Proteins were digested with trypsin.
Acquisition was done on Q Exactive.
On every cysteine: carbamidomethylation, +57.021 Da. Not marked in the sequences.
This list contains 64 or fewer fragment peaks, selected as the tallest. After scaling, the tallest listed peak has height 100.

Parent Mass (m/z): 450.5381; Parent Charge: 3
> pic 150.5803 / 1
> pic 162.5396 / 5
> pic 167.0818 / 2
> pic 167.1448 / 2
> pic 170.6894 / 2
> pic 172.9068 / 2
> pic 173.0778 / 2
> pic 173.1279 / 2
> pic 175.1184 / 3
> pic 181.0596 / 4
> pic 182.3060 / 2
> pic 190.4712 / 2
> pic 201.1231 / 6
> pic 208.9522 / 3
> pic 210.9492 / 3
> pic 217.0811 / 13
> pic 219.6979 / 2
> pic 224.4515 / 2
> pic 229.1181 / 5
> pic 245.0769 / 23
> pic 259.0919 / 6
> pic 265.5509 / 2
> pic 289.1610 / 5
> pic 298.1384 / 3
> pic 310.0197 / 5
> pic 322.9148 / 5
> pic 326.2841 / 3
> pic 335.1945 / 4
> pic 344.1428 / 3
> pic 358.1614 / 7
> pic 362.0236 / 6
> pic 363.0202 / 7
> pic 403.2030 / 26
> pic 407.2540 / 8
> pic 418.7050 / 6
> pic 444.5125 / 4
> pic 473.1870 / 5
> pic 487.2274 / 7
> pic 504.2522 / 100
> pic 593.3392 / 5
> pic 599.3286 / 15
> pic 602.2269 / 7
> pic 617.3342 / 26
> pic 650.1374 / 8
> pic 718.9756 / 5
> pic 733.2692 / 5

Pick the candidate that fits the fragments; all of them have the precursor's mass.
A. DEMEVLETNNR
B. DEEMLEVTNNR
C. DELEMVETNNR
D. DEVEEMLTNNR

Answer: D (DEVEEMLTNNR). b and y ions matched: 5 for A, 5 for B, 6 for C and 10 for D.

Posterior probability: 0.99
Fragment annotation: y(1) = 175.1184; int EV-28 = 201.1231; a(2) = 217.0811; int EV = 229.1181; b(2) = 245.0769; int EE = 259.0919; y(2) = 289.1610; b(3) = 344.1428; int EVE = 358.1614; y(3) = 403.2030; b(4) = 473.1870; y(4)-17 = 487.2274; y(4) = 504.2522; y(5)-18 = 599.3286; b(5) = 602.2269; y(5) = 617.3342; b(6) = 733.2692